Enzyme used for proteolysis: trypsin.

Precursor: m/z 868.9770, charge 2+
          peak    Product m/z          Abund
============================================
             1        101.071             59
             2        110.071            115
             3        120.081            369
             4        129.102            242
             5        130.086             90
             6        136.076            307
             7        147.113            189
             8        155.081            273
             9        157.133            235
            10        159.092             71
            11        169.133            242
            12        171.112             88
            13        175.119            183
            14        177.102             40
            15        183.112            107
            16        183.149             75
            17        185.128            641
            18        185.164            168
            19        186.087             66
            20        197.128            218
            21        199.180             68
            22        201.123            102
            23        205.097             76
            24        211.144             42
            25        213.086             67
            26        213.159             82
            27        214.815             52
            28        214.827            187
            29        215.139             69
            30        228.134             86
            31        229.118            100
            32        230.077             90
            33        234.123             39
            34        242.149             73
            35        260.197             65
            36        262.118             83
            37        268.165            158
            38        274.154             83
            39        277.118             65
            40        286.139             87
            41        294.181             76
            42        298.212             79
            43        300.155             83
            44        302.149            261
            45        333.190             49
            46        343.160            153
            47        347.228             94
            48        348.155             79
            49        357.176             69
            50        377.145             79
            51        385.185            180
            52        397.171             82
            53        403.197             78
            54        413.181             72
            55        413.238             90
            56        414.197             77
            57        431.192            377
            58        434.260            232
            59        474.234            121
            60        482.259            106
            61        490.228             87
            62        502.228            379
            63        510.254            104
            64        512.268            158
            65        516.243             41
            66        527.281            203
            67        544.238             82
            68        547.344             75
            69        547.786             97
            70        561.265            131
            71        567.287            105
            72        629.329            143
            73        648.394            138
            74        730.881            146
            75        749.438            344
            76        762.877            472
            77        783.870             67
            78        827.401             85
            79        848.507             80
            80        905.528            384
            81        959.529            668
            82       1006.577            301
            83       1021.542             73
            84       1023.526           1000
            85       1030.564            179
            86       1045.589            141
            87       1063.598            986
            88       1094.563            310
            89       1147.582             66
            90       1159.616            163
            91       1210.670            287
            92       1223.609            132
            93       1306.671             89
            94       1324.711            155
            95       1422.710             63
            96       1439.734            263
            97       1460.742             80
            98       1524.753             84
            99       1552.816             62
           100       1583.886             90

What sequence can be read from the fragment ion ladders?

Taking the precursor at m/z 868.9770 with its charge of 2+, we get a neutral mass of 1735.939 Da.

With water plus a proton (19.018) as the starting point, the y ladder from the C-terminus reads:
y1 147.113: +128.095 = K
y2 260.197: +113.084 = L/I
y3 347.228: +87.031 = S
y4 434.260: +87.032 = S
y5 547.344: +113.084 = L/I
y6 648.394: +101.050 = T
y8 848.507: +200.113 = a gap consistent with L/I + S, or T + V
y9 905.528: +57.021 = G
y10 1006.577: +101.049 = T
y11 1063.598: +57.021 = G
y12 1210.670: +147.072 = F
y13 1324.711: +114.041 = N
y14 1439.734: +115.023 = D
y15 1552.816: +113.082 = L/I
End of the y ladder to MH+: 184.13 = a gap consistent with A + L/I

b series, reading in from the N-terminus, initial value a proton (1.007):
b2 185.128: +184.121 = a gap consistent with A + L/I
b3 298.212: +113.084 = L/I
b4 413.238: +115.026 = D
b5 527.281: +114.043 = N

Partial sequence: [184.121 Da]LDNFGTG[200.113 Da]TLSSLK. Read L as L or I.

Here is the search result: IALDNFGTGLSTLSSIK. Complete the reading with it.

IA weighs 184.121, for the gap of 184.121.
LS weighs 200.116, for the gap of 200.113.
Total: 1735.936 Da calculated, 1735.939 Da from the precursor.

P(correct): 99%
Labelled peaks: 120.081 immonium F; 129.102 y1-H2O; 130.086 y1-NH3; 147.113 y1; 157.133 a2; 185.128 b2; 260.197 y2; 298.212 b3; 300.155 int ALD; 343.160 int LDN; 347.228 y3; 377.145 int DNF; 413.238 b4; 414.197 int ALDN; 434.260 y4; 490.228 int LDNF; 510.254 b5-NH3; 527.281 b5; 547.344 y5; 648.394 y6; 848.507 y8; 905.528 y9; 1006.577 y10; 1045.589 y11-H2O; 1063.598 y11; 1210.670 y12; 1324.711 y13; 1422.710 y14-NH3; 1439.734 y14; 1552.816 y15
Further peaks fit a co-eluting peptide: LVPGFEAPVM(ox)LAYSAR, charge 2, m/z 868.96; its peaks: 175.119 y1; 213.159 b2; 333.190 y3; 567.287 y5; 827.401 y7; 1023.526 y9; 1094.563 y10; 1223.609 y11; 1524.753 y14